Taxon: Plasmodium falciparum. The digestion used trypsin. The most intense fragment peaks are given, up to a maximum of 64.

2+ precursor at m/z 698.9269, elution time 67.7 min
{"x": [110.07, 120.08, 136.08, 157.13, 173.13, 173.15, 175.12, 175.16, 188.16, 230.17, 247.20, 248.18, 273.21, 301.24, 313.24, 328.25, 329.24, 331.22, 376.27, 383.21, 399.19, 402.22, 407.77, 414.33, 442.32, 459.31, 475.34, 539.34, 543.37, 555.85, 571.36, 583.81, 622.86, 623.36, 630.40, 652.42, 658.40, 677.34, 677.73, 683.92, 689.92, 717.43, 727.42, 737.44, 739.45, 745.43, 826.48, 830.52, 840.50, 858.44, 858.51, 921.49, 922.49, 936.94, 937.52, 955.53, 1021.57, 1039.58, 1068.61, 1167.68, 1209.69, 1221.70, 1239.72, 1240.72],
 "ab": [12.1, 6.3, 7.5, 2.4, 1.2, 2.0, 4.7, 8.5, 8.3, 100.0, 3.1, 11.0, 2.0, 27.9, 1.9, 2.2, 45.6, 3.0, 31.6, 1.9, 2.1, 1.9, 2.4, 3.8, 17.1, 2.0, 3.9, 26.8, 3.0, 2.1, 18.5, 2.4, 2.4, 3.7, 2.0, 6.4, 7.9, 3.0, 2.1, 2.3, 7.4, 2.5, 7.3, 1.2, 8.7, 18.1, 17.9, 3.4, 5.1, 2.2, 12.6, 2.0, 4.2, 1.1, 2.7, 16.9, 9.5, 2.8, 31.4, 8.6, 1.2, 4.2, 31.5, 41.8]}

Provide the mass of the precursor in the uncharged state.
1395.839 Da, obtained as 2 × (m/z − 1.00728).

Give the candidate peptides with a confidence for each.
[TMT6plex]-VIESSIYK[TMT6plex] (confident)

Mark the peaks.
136.08: imm Y
230.17: intact tag
301.24: a1
329.24: b1
376.27: y1
414.33: a2
442.32: b2
539.34: y2
543.37: a3
571.36: b3
630.40: a4
652.42: y3
658.40: b4
689.92: prec-H2O 2+
717.43: a5
727.42: b5-H2O
739.45: y4
745.43: b5
826.48: y5
830.52: a6
840.50: b6-H2O
858.51: b6
937.52: y6-H2O
955.53: y6
1021.57: b7
1068.61: y7

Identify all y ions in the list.
y1, y2, y3, y4, y5, y6 and y7.

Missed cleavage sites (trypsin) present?
Missed cleavages: none.

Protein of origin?
Uncharacterized protein (PF3D7_1315300, Q8IEG2), residues 376 to 383.

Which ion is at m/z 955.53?
What appears at m/z 955.53 is y6, namely the last 6 residues (ESSIYK), charge 1+.